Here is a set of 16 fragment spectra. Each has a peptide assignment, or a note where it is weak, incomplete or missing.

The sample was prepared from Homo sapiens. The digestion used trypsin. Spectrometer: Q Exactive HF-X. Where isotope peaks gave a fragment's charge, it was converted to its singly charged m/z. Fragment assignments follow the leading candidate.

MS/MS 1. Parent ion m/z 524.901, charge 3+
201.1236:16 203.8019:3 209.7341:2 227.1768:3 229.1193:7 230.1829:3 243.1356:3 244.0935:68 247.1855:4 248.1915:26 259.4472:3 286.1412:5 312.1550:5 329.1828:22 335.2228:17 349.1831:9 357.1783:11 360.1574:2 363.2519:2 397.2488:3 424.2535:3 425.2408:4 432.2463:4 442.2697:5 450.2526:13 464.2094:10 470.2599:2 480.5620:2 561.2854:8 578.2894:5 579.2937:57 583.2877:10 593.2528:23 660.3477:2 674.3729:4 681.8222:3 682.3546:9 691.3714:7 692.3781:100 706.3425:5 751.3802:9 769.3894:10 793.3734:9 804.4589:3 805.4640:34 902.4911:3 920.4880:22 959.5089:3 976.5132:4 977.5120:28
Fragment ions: [(349.1831, "y3"), (464.2094, "y4"), (583.2877, "b5-H3PO4"), (593.2528, "y5"), (682.3546, "b6-H3PO4"), (706.3425, "y6"), (769.3894, "b7-H3PO4"), (793.3734, "y7")]
Matches:
1. IS(ph)RDEVSLEDSSR - 0.85
Cleavages seen: 5 of 12 | Species: Homo sapiens

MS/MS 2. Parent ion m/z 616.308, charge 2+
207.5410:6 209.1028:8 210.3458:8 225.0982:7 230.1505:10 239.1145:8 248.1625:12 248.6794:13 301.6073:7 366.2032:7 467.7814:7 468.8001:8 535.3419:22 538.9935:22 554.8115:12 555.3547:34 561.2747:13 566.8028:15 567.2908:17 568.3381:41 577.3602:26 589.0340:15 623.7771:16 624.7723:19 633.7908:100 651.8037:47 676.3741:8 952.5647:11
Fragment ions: [(230.1505, "y2-H2O"), (248.1625, "y2"), (555.3547, "y5")]
Matches:
1. ITAHSS(ph)PPLTK - 0.25
2. ITAHS(ph)SPPLTK - 0.20
3. IT(ph)AHSSPPLTK - 0.10
The doubt is over which residue is modified.

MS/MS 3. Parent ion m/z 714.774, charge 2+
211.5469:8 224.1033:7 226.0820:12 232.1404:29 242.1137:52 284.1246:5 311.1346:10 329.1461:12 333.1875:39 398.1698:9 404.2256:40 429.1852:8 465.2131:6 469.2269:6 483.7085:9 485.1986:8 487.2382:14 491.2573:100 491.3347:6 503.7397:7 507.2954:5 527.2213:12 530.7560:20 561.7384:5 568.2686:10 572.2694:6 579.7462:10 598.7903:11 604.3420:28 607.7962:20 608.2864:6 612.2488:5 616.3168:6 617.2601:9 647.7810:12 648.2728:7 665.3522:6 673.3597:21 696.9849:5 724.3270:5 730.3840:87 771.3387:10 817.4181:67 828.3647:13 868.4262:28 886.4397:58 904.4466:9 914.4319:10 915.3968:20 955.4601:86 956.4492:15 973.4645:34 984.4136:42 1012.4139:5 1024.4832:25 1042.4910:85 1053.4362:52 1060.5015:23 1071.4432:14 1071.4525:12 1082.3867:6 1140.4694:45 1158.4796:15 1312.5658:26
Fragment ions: [(232.1404, "y2"), (242.1137, "b3-H2O"), (329.1461, "b4-H2O"), (333.1875, "y3"), (404.2256, "y4"), (491.2573, "y5"), (579.7462, "y12-H3PO4++"), (604.3420, "y6"), (673.3597, "y7-H3PO4"), (730.3840, "y8-H3PO4"), (771.3387, "y7"), (817.4181, "y9-H3PO4"), (828.3647, "y8"), (915.3968, "y9"), (984.4136, "y10-H3PO4"), (1071.4432, "y11-H3PO4"), (1082.3867, "y10"), (1158.4796, "y12-H3PO4")]
Matches:
1. ATSSS(ph)SGS(ph)LSATGR - 0.80
2. ATSS(ph)SSGS(ph)LSATGR - 0.15
The doubt is over which residue is modified.
Species: Homo sapiens

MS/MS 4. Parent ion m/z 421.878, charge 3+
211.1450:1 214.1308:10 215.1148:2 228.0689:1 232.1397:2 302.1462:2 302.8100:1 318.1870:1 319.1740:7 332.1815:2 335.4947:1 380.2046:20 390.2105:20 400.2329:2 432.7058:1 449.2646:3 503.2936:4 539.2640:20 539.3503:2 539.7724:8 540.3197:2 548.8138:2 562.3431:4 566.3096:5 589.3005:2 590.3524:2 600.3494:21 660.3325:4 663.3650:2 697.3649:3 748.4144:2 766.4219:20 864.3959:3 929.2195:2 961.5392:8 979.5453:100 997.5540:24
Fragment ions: [(211.1450, "internal-PL"), (214.1308, "y2-H2O"), (215.1148, "y2-NH3"), (232.1397, "y2"), (302.1462, "y3-NH3"), (319.1740, "y3"), (332.1815, "b7-H3PO4++"), (390.2105, "y4"), (400.2329, "b4"), (432.7058, "y8++"), (503.2936, "y5"), (539.2640, "y10++"), (566.3096, "b6-H3PO4"), (600.3494, "y6"), (663.3650, "b7-H3PO4"), (766.4219, "y8-H3PO4"), (864.3959, "y8"), (979.5453, "y10-H3PO4")]
Matches:
1. SVGRPS(ph)PLASGR - 0.99
Cleavages seen: 7 of 11 | Species: Homo sapiens

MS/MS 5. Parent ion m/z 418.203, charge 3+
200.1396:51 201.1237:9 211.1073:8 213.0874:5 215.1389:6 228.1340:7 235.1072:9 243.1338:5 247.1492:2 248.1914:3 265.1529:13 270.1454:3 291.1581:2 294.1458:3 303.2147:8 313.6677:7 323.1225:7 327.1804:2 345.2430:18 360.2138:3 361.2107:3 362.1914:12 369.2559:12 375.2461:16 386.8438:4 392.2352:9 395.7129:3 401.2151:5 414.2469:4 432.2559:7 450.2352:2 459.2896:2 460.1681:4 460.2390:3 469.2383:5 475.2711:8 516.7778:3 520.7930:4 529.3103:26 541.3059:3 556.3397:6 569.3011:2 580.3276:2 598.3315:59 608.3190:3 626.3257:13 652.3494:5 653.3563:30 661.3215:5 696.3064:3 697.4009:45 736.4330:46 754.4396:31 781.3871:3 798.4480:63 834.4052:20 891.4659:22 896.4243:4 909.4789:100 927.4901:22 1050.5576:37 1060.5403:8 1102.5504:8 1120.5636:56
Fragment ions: [(200.1396, "a2"), (211.1073, "b2-NH3"), (228.1340, "b2"), (303.2147, "y2"), (414.2469, "y3-H2O"), (432.2559, "y3"), (520.7930, "y9-H3PO4++"), (529.3103, "y4"), (598.3315, "y5-H3PO4"), (696.3064, "y5"), (697.4009, "y6-H3PO4"), (798.4480, "y7-H3PO4"), (896.4243, "y7"), (927.4901, "y8-H3PO4")]
Matches:
1. NLETVS(ph)PERK - 0.99
Cleavages seen: 6 of 9 | Species: Homo sapiens

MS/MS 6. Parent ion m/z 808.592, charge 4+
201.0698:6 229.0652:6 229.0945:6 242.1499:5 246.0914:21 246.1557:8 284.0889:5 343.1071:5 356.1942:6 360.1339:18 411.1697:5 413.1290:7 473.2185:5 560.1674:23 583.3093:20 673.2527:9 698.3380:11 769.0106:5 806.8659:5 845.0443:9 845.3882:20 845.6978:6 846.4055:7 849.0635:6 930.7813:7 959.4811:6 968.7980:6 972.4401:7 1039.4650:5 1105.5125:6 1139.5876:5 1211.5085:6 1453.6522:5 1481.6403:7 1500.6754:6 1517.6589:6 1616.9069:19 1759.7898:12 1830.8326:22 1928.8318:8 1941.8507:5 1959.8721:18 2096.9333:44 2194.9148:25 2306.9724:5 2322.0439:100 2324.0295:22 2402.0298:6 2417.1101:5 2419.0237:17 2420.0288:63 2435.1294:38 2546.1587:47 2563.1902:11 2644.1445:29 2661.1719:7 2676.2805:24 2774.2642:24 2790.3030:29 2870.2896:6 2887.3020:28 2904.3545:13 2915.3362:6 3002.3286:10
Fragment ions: [(229.0652, "b2-NH3"), (246.0914, "b2"), (246.1557, "y2"), (343.1071, "b3-NH3"), (356.1942, "internal-NLQ"), (360.1339, "b3"), (473.2185, "b4"), (1481.6403, "y12-H3PO4"), (1928.8318, "y16-H3PO4"), (2194.9148, "y18-H3PO4"), (2420.0288, "y20-H3PO4"), (2661.1719, "y22-H3PO4"), (2774.2642, "y23-H3PO4"), (3002.3286, "y25-H3PO4")]
Matches:
1. MNNLQLPQHEAFNDEDEDRLS(ph)EIS(ph)AR - 0.90
Cleavages seen: 4 of 25 | Species: Homo sapiens

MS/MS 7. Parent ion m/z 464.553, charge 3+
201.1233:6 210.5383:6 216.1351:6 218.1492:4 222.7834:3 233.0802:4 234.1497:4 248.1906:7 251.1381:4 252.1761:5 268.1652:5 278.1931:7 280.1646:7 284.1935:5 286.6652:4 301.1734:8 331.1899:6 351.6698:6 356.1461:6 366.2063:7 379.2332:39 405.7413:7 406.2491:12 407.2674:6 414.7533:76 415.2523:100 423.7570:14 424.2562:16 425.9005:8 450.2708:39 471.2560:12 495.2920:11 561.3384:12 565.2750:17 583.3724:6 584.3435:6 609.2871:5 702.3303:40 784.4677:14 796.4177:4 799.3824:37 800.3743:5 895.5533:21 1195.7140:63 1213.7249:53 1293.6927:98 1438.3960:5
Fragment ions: [(201.1233, "y2-NH3"), (216.1351, "b2"), (218.1492, "y2"), (351.6698, "y6++"), (495.2920, "b5-H3PO4"), (702.3303, "y6"), (799.3824, "y7")]
Matches:
1. SKS(ph)PLPPEEEAK - 0.85
Cleavages seen: 4 of 11 | Species: Homo sapiens

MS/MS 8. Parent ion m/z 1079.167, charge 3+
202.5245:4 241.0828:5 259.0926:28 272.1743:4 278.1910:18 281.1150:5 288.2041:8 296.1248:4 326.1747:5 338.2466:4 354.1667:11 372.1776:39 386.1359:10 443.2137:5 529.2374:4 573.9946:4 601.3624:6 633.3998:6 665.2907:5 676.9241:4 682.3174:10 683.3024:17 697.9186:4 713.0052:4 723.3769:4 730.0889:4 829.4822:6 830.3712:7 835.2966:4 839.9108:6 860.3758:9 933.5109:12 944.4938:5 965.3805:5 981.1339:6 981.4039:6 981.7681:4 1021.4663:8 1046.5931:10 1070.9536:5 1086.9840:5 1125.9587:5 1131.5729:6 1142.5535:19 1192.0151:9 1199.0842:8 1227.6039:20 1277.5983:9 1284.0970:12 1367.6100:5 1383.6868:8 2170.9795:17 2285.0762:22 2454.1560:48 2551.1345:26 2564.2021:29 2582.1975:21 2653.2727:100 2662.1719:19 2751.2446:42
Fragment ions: [(241.0828, "b2-H2O"), (259.0926, "b2"), (288.2041, "y2"), (354.1667, "b3-H2O"), (372.1776, "b3"), (601.3624, "y5"), (723.3769, "b7-H2O"), (829.4822, "y7"), (944.4938, "y8"), (1021.4663, "y18-H3PO4++"), (1199.0842, "y21-H3PO4++"), (1227.6039, "y22-H3PO4++"), (1367.6100, "y24-NH3++"), (1383.6868, "y25-H3PO4++"), (2170.9795, "y19-H3PO4"), (2454.1560, "y22-H3PO4"), (2582.1975, "y23-H3PO4"), (2653.2727, "y24-H3PO4"), (2662.1719, "y23-H2O"), (2751.2446, "y24")]
Matches:
1. EELIAQGLLESEDRPAEDS(ph)EDEVLAELR - 0.70
2. EELIAQGLLES(ph)EDRPAEDSEDEVLAELR - 0.20
The doubt is over which residue is modified.
Species: Homo sapiens

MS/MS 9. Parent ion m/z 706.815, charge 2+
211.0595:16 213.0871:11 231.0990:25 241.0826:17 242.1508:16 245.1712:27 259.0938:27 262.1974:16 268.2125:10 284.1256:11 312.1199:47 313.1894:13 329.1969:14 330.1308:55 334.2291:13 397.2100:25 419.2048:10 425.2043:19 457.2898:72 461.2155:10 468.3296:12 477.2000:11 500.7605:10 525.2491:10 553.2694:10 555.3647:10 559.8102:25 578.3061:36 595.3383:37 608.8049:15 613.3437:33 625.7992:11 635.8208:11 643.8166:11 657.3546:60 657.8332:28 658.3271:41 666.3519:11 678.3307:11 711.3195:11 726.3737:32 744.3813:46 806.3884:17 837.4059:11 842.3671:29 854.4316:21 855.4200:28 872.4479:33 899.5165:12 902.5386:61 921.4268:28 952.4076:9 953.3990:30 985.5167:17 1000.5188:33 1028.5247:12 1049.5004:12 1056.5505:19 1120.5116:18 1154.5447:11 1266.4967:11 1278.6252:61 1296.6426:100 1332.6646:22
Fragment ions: [(231.0990, "a2"), (241.0826, "b2-H2O"), (259.0938, "b2"), (312.1199, "b3-H2O"), (313.1894, "internal-ALQ"), (330.1308, "b3"), (425.2043, "b4-H2O"), (457.2898, "y4"), (477.2000, "y8-NH3++"), (553.2694, "b5-H2O"), (613.3437, "y6-H3PO4"), (657.8332, "precursor-H3PO4++"), (711.3195, "y6"), (744.3813, "y7-H3PO4"), (842.3671, "y7"), (872.4479, "y8-H3PO4"), (952.4076, "y8-H2O"), (953.3990, "y8-NH3"), (1154.5447, "y10")]
Matches:
1. EEALQMSS(ph)PGRK - 0.80
2. EEALQMS(ph)SPGRK - 0.15
The doubt is over which residue is modified.
Species: Homo sapiens

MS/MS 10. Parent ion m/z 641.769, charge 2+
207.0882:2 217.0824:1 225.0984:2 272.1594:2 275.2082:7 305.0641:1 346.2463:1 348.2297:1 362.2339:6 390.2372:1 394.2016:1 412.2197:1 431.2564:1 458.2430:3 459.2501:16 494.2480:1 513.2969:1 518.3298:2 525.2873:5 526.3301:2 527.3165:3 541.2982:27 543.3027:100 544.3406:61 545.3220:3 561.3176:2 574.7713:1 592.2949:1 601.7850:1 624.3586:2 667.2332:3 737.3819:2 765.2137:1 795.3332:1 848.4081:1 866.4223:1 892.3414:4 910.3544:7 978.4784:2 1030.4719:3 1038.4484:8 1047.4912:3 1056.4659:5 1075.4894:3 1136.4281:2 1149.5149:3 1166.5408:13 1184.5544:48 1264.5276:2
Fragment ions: [(207.0882, "b2-H3PO4"), (275.2082, "y2"), (305.0641, "b2"), (390.2372, "y3"), (518.3298, "y4"), (667.2332, "b6-H3PO4"), (765.2137, "b6"), (795.3332, "b7-H3PO4"), (910.3544, "b8-H3PO4"), (978.4784, "y8"), (1038.4484, "b9-H3PO4"), (1047.4912, "y9-H3PO4"), (1136.4281, "b9")]
Matches:
1. HS(ph)SEEDKDKK - 0.90
Cleavages seen: 5 of 9 | Species: Homo sapiens

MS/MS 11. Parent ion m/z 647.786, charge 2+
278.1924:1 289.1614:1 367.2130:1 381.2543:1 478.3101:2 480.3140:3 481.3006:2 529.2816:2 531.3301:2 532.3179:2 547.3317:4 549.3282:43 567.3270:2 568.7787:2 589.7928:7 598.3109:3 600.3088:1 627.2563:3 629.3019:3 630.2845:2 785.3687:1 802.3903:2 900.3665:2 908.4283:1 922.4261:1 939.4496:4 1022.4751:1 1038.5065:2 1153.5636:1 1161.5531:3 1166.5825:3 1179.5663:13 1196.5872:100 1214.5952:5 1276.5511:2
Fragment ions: [(289.1614, "y2"), (629.3019, "y6-NH3"), (802.3903, "y8-H3PO4"), (900.3665, "y8"), (908.4283, "b10-H3PO4"), (939.4496, "y9-H3PO4"), (1022.4751, "b11-H3PO4"), (1038.5065, "y10-H3PO4")]
Matches:
1. ASVHS(ph)SGRGSNR - 0.40
2. ASVHSS(ph)GRGSNR - 0.35
3. ASVHSSGRGS(ph)NR - 0.15
The doubt is over which residue is modified.
Species: Homo sapiens

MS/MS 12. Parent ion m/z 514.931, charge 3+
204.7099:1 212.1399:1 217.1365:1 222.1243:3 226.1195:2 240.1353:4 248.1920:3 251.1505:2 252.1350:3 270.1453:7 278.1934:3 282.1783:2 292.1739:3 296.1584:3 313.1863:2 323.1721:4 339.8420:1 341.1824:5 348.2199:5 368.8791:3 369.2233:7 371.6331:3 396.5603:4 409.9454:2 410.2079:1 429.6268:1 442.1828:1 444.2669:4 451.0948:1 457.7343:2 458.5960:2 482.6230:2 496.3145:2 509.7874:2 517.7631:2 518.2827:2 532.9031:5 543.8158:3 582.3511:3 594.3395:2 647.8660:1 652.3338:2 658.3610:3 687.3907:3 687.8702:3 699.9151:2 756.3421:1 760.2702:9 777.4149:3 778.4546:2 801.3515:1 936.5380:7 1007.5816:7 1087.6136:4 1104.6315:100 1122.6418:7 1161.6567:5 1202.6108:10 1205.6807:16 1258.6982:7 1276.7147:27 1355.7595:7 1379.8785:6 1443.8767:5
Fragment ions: [(212.1399, "a3"), (222.1243, "b3-H2O"), (240.1353, "b3"), (252.1350, "internal-PAT-H2O"), (270.1453, "internal-PAT"), (313.1863, "a4"), (323.1721, "b4-H2O"), (341.1824, "b4"), (348.2199, "y6++"), (369.2233, "y3"), (517.7631, "y9++"), (582.3511, "y5"), (652.3338, "y12++"), (687.3907, "y14-H3PO4++"), (936.5380, "y9-H3PO4"), (1007.5816, "y10-H3PO4"), (1104.6315, "y11-H3PO4"), (1202.6108, "y11"), (1205.6807, "y12-H3PO4"), (1276.7147, "y13-H3PO4")]
Matches:
1. APATPAS(ph)ATLGRPPR - 0.70
2. APATPASAT(ph)LGRPPR - 0.30
The doubt is over which residue is modified.
Species: Homo sapiens

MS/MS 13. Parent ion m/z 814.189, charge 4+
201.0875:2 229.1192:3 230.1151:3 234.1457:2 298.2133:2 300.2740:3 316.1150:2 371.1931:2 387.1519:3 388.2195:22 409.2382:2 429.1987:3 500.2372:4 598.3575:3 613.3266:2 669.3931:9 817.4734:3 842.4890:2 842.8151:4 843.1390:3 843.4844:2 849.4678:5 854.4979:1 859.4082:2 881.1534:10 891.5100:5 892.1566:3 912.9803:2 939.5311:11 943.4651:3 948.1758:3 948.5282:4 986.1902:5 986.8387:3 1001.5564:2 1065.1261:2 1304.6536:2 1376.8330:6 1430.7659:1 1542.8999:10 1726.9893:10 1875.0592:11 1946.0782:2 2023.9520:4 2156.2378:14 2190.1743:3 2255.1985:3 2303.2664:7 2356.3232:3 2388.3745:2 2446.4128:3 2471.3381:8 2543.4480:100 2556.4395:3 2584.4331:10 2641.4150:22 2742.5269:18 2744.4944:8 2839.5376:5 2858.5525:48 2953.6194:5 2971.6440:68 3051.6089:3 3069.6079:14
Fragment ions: [(201.0875, "internal-AE"), (229.1192, "internal-LD"), (234.1457, "y2"), (298.2133, "b3"), (316.1150, "internal-DAE"), (371.1931, "y4-NH3"), (388.2195, "y4"), (429.1987, "internal-LDAE"), (598.3575, "y6"), (613.3266, "b6"), (669.3931, "y7"), (881.1534, "y25+++"), (912.9803, "y17++"), (986.1902, "y28+++"), (1376.8330, "y13"), (1542.8999, "y15-H2O"), (1726.9893, "y17-H3PO4"), (2446.4128, "y24-H3PO4"), (2543.4480, "y25-H3PO4"), (2641.4150, "y25"), (2858.5525, "y28-H3PO4"), (2971.6440, "y29-H3PO4"), (3051.6089, "y29-H2O"), (3069.6079, "y29")]
Matches:
1. AILDAEPGPRPALQPS(ph)PSIRLPLDAPLPGSK - 0.55
2. AILDAEPGPRPALQPSPS(ph)IRLPLDAPLPGSK - 0.35
The doubt is over which residue is modified.
Species: Homo sapiens

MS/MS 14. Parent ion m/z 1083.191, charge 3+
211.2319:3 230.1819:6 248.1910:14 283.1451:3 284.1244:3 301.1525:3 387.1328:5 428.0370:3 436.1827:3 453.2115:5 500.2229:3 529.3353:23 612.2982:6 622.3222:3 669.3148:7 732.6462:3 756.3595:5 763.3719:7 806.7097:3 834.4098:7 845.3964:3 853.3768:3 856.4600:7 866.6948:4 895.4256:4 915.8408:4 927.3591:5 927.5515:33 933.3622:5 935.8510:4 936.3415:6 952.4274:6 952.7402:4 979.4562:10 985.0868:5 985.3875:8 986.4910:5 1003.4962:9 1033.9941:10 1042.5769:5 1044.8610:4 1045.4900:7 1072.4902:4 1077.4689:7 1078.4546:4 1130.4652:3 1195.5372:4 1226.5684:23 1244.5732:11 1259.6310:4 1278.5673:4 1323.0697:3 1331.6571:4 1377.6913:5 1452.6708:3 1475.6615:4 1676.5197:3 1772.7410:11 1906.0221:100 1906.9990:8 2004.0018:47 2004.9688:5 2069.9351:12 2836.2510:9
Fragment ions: [(283.1451, "b3-H2O"), (284.1244, "b3-NH3"), (301.1525, "b3"), (529.3353, "y5"), (856.4600, "y16-H3PO4++"), (927.5515, "y9"), (1042.5769, "y10"), (1226.5684, "b14-H2O"), (1244.5732, "b14"), (1259.6310, "y24++"), (1906.0221, "y18-H3PO4"), (2004.0018, "y18")]
Matches:
1. QATSTSGPASAVADPPS(ph)TEKEIDPTSIPTAIK - 0.30
2. QATSTSGPASAVADPPST(ph)EKEIDPTSIPTAIK - 0.30
The doubt is over which residue is modified.

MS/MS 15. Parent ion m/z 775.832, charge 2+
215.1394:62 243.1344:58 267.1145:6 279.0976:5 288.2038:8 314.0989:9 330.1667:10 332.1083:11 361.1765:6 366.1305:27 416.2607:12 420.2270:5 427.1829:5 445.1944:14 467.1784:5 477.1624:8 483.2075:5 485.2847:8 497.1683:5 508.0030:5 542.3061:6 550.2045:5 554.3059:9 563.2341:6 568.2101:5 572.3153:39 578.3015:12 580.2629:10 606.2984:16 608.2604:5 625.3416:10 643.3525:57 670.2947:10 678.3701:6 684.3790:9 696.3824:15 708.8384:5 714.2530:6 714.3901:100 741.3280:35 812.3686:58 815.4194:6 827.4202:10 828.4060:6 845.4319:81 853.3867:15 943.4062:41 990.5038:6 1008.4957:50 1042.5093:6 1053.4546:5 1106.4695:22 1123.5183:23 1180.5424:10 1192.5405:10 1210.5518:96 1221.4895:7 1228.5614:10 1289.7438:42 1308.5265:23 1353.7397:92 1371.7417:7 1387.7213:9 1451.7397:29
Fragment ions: [(215.1394, "a2"), (243.1344, "b2"), (279.0976, "internal-DY"), (288.2038, "y2"), (314.0989, "internal-ESD-H2O"), (330.1667, "b3"), (332.1083, "internal-ESD"), (366.1305, "internal-SDY"), (416.2607, "y3"), (427.1829, "b4-H2O"), (445.1944, "b4"), (485.2847, "y4-H3PO4"), (497.1683, "internal-SDYM"), (572.3153, "y5-H3PO4"), (580.2629, "a5"), (608.2604, "b5"), (643.3525, "y6-H3PO4"), (670.2947, "y5"), (714.3901, "y7-H3PO4"), (741.3280, "y6"), (812.3686, "y7"), (845.4319, "y8-H3PO4"), (943.4062, "y8"), (1008.4957, "y9-H3PO4"), (1106.4695, "y9"), (1123.5183, "y10-H3PO4"), (1210.5518, "y11-H3PO4"), (1221.4895, "y10"), (1308.5265, "y11")]
Matches:
1. LESDYMAASS(ph)QLR - 0.85
2. LESDYMAAS(ph)SQLR - 0.10
The doubt is over which residue is modified.
Cleavages seen: 9 of 12 | Species: Homo sapiens

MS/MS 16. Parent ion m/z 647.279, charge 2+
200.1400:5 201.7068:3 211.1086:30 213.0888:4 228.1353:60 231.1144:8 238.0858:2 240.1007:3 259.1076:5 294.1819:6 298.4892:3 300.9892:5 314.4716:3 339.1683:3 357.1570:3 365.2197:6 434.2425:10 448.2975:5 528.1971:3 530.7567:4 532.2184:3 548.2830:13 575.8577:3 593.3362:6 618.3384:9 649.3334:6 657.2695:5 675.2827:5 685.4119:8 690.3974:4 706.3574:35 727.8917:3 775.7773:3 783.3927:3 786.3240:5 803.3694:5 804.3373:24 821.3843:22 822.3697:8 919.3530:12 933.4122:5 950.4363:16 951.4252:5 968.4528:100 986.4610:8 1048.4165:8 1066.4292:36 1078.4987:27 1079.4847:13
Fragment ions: [(200.1400, "a2"), (211.1086, "b2-NH3"), (228.1353, "b2"), (294.1819, "y2"), (365.2197, "y3"), (434.2425, "y4-H3PO4"), (532.2184, "y4"), (548.2830, "y5-H3PO4"), (649.3334, "y6-H3PO4"), (706.3574, "y7-H3PO4"), (786.3240, "y7-H2O"), (804.3373, "y7"), (821.3843, "y8-H3PO4"), (919.3530, "y8"), (968.4528, "y9-H3PO4"), (1048.4165, "y9-H2O"), (1066.4292, "y9")]
Matches:
1. VQFDGTNS(ph)AFK - 0.99
Cleavages seen: 6 of 10 | Species: Homo sapiens